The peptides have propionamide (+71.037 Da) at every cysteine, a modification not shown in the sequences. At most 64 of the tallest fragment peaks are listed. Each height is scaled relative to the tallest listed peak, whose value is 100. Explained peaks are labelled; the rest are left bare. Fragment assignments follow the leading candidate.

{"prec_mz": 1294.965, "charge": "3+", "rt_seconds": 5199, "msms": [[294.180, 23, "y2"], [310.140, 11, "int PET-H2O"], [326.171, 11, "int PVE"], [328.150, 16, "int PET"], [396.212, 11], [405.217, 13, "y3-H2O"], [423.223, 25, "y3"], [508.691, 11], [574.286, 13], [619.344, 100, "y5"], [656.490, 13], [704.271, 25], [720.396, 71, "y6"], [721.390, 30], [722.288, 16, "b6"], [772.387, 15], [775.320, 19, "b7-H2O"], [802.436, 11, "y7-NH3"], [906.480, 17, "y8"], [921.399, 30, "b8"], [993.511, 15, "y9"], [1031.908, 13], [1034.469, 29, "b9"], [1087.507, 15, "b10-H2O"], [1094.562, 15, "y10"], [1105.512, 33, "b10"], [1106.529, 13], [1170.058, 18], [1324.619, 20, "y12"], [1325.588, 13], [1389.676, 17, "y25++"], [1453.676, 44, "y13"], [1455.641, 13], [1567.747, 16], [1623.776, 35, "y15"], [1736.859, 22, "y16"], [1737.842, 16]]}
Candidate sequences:
1. SYDDQLAQIAPETLPEDFILGIEDDTSSVTPVEFK - very likely
Modified residues: none
Monoisotopic mass: 3881.8622 Da
Explained intensity: 74%
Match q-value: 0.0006
Protein match: Mitochondrial assembly of ribosomal large subunit protein 1 (MALSU1, A0AAF6DM18)
Location: 236-270
Organism: Bos taurus
Precursor neutral mass: 3881.873 Da
Residues the ladder does not order: S1-L6, A7-Q8, P11-I19, G21-I22, S28-V29, P31-V32, F34-K35

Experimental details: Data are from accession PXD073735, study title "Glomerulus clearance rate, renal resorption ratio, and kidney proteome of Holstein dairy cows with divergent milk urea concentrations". The sample analysed here came from Bos taurus. Recorded for this sample: strain: German Holstein; material: kidney cortex and medulla; medium: total mixed ration, 15% crude protein. Peptides were generated by digestion with trypsin. Acquisition was done on Q Exactive HF.